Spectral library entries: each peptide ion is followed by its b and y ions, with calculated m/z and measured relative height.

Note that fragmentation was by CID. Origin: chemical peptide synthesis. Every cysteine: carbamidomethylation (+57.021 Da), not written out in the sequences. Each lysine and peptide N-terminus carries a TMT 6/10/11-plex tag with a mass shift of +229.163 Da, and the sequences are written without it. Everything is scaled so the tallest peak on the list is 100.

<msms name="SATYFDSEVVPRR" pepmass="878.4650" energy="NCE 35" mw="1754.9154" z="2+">
<peak_mz>317.202 388.239 428.273 489.287 527.341 626.410 634.325 652.350 684.849 720.367 755.452 791.409 799.419 842.484 914.446 957.511 1001.478 1104.580 1130.520 1229.589 1267.643 1328.657 1368.691 1425.710 1581.811</peak_mz>
<relInt>2.7 2.7 6.8 6.8 2.7 8.1 2.7 8.1 1.4 1.4 45.9 32.4 17.6 81.1 100.0 2.7 2.7 4.1 10.8 10.8 2.7 17.6 1.4 1.4 37.8</relInt>
<ann>"b1" "b2" "y3" "b3" "y4" "y5" "y10++" "b4" "y11++" "y12++" "y6" "b12++" "b5" "y7" "b6" "y8" "b7" "y9" "b8" "b9" "y10" "b10" "y11" "b11" "b12"</ann>
</msms>

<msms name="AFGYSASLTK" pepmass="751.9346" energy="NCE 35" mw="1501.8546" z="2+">
<peak_mz>301.207 376.276 448.276 477.323 505.297 590.407 601.835 668.361 677.440 755.393 826.430 835.509 913.462 998.572 1026.546 1055.593 1127.593 1202.662</peak_mz>
<relInt>57.0 55.0 53.0 76.0 55.0 38.0 1.0 74.0 83.0 30.0 42.0 100.0 44.0 41.0 29.0 87.0 31.0 83.0</relInt>
<ann>"b1" "y1" "b2" "y2" "b3" "y3" "y9++" "b4" "y4" "b5" "b6" "y6" "b7" "y7" "b8" "y8" "b9" "y9"</ann>
</msms>

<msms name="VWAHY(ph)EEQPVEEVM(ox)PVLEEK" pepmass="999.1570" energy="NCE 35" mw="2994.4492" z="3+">
<peak_mz>329.239 376.276 472.287 483.725 505.318 515.318 545.804 586.355 595.339 612.768 634.361 659.860 676.797 723.414 724.381 725.324 747.445 773.915 774.858 822.442 839.379 846.513 886.471 903.901 943.566 950.992 953.435 966.444 1015.514 1026.952 1075.479 1090.602 1095.486 1125.013 1137.029 1181.555 1189.670 1205.558 1224.529 1241.077 1246.076 1310.598 1318.713 1334.116 1352.587 1447.755 1449.640 1546.824 1548.709 1643.876 1677.751 1905.862</peak_mz>
<relInt>3.0 23.0 6.0 2.0 9.0 4.0 4.0 6.0 2.0 6.0 10.0 3.0 30.0 6.0 3.0 5.0 26.0 5.0 15.0 28.0 29.0 14.0 13.0 44.0 100.0 24.0 77.0 65.0 4.0 44.0 9.0 48.0 5.0 9.0 6.0 10.0 12.0 3.0 8.0 2.0 6.0 14.0 10.0 3.0 48.0 9.0 1.0 1.0 7.0 4.0 2.0 2.0</relInt>
<ann>"b1" "y1" "y6++" "b5++" "y2" "b2" "y7++" "b3" "y8++" "b7++" "y3" "y9++" "b8++" "b4" "y10++" "b9++" "y4" "y11++" "b10++" "y12++" "b11++" "y5" "y13++" "b12++" "y6" "y14++" "b13++" "b5" "y15++" "b14++" "b15++" "y7" "b6" "b16++" "y16++" "b17++" "y8" "y17++" "b7" "y18++" "b18++" "b19++" "y9" "y19++" "b8" "y10" "b9" "y11" "b10" "y12" "b11" "b13"</ann>
</msms>

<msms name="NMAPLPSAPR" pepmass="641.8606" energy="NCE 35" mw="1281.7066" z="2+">
<peak_mz>272.172 343.209 344.213 430.241 475.254 527.294 546.291 643.344 737.430 756.428 808.468 939.508 940.512 1011.549 1108.602</peak_mz>
<relInt>7.0 6.0 27.0 2.0 48.0 24.0 73.0 1.0 100.0 56.0 50.0 32.0 12.0 26.0 5.0</relInt>
<ann>"y2" "y3" "b1" "y4" "b2" "y5" "b3" "b4" "y7" "b5" "y8" "y9" "b7" "b8" "b9"</ann>
</msms>

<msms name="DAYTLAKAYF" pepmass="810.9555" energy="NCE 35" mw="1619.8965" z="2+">
<peak_mz>345.197 416.234 579.298 611.366 638.861 646.884 680.345 728.416 757.445 793.429 828.482 864.466 941.566 1042.613 1205.677 1221.724 1276.714 1292.761</peak_mz>
<relInt>23.0 15.0 19.0 89.0 1.0 100.0 17.0 91.0 20.0 17.0 19.0 18.0 14.0 22.0 13.0 1.0 15.0 1.0</relInt>
<ann>"b1" "b2" "b3" "b7++" "y9++" "b8++" "b4" "b9++" "y4" "b5" "y5" "b6" "y6" "y7" "y8" "b7" "y9" "b8"</ann>
</msms>

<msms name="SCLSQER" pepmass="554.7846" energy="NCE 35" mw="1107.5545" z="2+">
<peak_mz>175.119 304.162 316.672 317.202 396.687 432.220 477.233 519.252 590.317 632.336 677.349 792.367 805.408 934.450</peak_mz>
<relInt>33.0 3.0 1.0 12.0 1.0 6.0 36.0 26.0 52.0 14.0 45.0 22.0 44.0 100.0</relInt>
<ann>"y1" "y2" "y5++" "b1" "y6++" "y3" "b2" "y4" "b3" "y5" "b4" "y6" "b5" "b6"</ann>
</msms>

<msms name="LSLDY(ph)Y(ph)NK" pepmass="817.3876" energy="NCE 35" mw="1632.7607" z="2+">
<peak_mz>343.254 376.276 430.286 490.319 543.370 546.206 602.748 646.264 658.397 733.348 901.427 976.378 1091.405 1144.457 1204.489 1258.500 1291.521</peak_mz>
<relInt>49.0 31.0 35.0 8.0 22.0 1.0 3.0 2.0 100.0 10.0 8.0 72.0 27.0 4.0 31.0 15.0 53.0</relInt>
<ann>"b1" "y1" "b2" "y2" "b3" "y5++" "y6++" "y7++" "b4" "y3" "b5" "y4" "y5" "b6" "y6" "b7" "y7"</ann>
</msms>

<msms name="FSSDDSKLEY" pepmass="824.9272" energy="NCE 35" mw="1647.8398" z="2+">
<peak_mz>377.239 464.271 551.303 613.327 636.811 666.330 669.869 734.390 781.357 868.389 983.525 1098.552 1185.584 1225.646 1272.616</peak_mz>
<relInt>9.0 6.0 3.0 23.0 1.0 49.0 42.0 100.0 91.0 79.0 41.0 5.0 8.0 1.0 20.0</relInt>
<ann>"b1" "b2" "b3" "b7++" "y9++" "b4" "b8++" "b9++" "b5" "b6" "y6" "y7" "y8" "b7" "y9"</ann>
</msms>

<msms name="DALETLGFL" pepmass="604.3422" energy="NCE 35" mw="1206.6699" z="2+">
<peak_mz>279.170 336.192 449.276 529.318 550.324 658.361 759.409 872.493 929.514 1076.583</peak_mz>
<relInt>6.9 10.3 6.9 6.9 10.3 13.8 10.3 31.0 100.0 3.4</relInt>
<ann>"y2" "y3" "y4" "b3" "y5" "b4" "b5" "b6" "b7" "b8"</ann>
</msms>

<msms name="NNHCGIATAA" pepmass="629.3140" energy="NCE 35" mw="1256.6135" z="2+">
<peak_mz>333.177 406.687 458.256 463.229 498.748 503.282 549.272 584.790 595.315 663.313 755.346 812.367 925.451 996.488</peak_mz>
<relInt>1.9 25.9 1.9 53.7 100.0 1.9 55.6 59.3 22.2 3.7 9.3 3.7 16.7 7.4</relInt>
<ann>"y4" "b5++" "b2" "b6++" "b7++" "y6" "b8++" "b9++" "b3" "y7" "b4" "b5" "b6" "b7"</ann>
</msms>

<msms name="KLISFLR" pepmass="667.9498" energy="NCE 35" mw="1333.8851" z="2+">
<peak_mz>288.203 435.271 450.818 522.303 524.352 580.894 587.428 635.388 700.512 748.472 813.596 900.628 1047.697 1160.781</peak_mz>
<relInt>6.0 6.0 49.0 21.0 100.0 80.0 40.0 23.0 22.0 33.0 29.0 13.0 33.0 66.0</relInt>
<ann>"y2" "y3" "b4++" "y4" "b5++" "b6++" "b1" "y5" "b2" "y6" "b3" "b4" "b5" "b6"</ann>
</msms>

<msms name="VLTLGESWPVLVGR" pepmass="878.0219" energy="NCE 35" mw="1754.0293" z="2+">
<peak_mz>329.239 331.209 442.323 444.293 543.361 606.840 640.414 656.454 657.364 713.476 826.493 842.518 913.525 929.551 1042.568 1099.589 1115.630 1212.674 1311.751 1313.721 1424.835 1426.805 1523.903 1580.925</peak_mz>
<relInt>41.0 5.0 40.0 8.0 53.0 3.0 49.0 36.0 7.0 25.0 24.0 53.0 62.0 33.0 21.0 100.0 29.0 51.0 12.0 65.0 10.0 77.0 10.0 6.0</relInt>
<ann>"b1" "y3" "b2" "y4" "y5" "y11++" "y6" "b4" "y12++" "b5" "y7" "b6" "y8" "b7" "y9" "y10" "b8" "y11" "b10" "y12" "b11" "y13" "b12" "b13"</ann>
</msms>